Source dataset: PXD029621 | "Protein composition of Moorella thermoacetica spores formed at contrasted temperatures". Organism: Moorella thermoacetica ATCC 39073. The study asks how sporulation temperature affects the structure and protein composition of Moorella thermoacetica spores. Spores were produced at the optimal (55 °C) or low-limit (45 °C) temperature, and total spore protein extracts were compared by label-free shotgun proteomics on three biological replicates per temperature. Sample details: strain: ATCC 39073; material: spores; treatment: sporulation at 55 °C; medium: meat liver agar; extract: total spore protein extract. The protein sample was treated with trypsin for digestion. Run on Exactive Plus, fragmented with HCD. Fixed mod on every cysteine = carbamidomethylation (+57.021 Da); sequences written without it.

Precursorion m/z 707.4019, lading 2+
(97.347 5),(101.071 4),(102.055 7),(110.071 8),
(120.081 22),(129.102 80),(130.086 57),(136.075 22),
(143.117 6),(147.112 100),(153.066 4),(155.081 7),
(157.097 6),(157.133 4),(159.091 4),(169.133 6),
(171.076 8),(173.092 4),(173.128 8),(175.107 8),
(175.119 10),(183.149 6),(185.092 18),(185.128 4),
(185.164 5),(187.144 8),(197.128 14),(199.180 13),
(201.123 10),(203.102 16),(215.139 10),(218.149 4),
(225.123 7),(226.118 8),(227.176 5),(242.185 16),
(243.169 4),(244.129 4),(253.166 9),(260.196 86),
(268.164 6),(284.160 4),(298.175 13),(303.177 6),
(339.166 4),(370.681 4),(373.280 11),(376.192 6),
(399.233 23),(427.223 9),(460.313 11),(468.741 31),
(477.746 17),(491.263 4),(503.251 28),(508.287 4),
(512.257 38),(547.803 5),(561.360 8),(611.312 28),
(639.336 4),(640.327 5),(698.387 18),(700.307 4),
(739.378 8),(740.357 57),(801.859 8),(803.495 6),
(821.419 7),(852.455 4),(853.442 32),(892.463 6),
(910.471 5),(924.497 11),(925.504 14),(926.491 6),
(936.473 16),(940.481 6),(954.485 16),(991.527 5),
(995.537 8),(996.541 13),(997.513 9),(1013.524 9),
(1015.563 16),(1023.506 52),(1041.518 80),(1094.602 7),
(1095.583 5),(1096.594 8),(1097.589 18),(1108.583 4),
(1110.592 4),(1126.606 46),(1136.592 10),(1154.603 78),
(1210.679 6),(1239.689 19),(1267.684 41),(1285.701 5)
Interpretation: [+42.0106]-SIRPDEITSILK
Probability correct: 99%
Modified residues: acetylation on the N-terminus; Molecular formula: C62H108N16O21; Observed mass: 1412.789 Da
Peak assignments:
| m/z | ion |
|---|---|
| 147.112 | y1 |
| 260.196 | y2 |
| 373.280 | y3 |
| 460.313 | y4 |
| 561.360 | y5 |
| 1015.563 | y9 |
| 508.287 | y9^2+ |
| 399.233 | b3 |
| 611.312 | b5 |
| 740.357 | b6 |
| 370.681 | b6^2+ |
| 853.442 | b7 |
| 427.223 | b7^2+ |
| 954.485 | b8 |
| 477.746 | b8^2+ |
| 1041.518 | b9 |
| 1154.603 | b10 |
| 1267.684 | b11 |
| 129.102 | y1-18 |
| 130.086 | y1-17 |
| 242.185 | y2-18 |
| 243.169 | y2-17 |
| 225.123 | b2-18 |
| 936.473 | b8-18 |
| 468.741 | b8-18^2+ |
| 1023.506 | b9-18 |
| 512.257 | b9-18^2+ |
| 1136.592 | b10-18 |
| 102.055 | a1 |
| 215.139 | a2 |
| 926.491 | a8 |
| 1013.524 | a9 |
| 1126.606 | a10 |
| 1239.689 | a11 |
| 698.387 | parent-18^2+ |
| 173.128 | SI-28 internal |
| 199.180 | IL-28 internal |
| 201.123 | SI internal |
| 227.176 | IL internal |